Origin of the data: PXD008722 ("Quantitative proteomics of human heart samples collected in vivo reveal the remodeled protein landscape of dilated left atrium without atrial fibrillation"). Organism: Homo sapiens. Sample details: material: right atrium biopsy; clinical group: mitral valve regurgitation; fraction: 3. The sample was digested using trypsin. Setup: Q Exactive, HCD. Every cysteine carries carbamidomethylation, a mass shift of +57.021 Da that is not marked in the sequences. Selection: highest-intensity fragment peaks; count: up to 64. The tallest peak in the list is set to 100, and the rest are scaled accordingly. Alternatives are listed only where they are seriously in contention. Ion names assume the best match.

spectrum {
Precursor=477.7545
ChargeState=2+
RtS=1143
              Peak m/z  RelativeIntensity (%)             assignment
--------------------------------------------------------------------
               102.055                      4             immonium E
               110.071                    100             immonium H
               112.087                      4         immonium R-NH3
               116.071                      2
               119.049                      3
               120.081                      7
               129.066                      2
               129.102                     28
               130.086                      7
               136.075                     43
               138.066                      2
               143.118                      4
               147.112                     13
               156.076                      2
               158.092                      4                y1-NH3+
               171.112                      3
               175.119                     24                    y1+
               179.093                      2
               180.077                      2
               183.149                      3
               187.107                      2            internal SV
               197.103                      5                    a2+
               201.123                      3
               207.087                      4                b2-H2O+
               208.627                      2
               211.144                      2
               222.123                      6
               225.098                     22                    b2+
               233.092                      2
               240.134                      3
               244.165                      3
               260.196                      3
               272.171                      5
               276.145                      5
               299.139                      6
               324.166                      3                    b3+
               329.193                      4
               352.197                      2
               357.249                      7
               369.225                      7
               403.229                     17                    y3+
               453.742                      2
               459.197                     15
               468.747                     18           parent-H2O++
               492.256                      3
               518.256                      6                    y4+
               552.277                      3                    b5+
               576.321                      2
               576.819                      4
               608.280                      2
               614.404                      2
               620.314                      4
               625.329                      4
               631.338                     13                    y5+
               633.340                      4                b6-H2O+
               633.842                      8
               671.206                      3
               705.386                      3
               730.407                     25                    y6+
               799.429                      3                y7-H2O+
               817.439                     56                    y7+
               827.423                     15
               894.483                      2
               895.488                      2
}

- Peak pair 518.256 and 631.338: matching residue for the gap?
  Peak-to-peak difference 113.082; matches leucine or isoleucine (L/I), residue mass 113.084.

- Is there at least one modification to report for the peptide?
  No, none to report.

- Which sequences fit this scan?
  HSVLDVER (99%)
Apparently also in the isolation window: DCHEEVYAGSHQYPGR [z=4] - y3+ 329.193, y4+ 492.256, y5+ 620.314, b5+ 671.206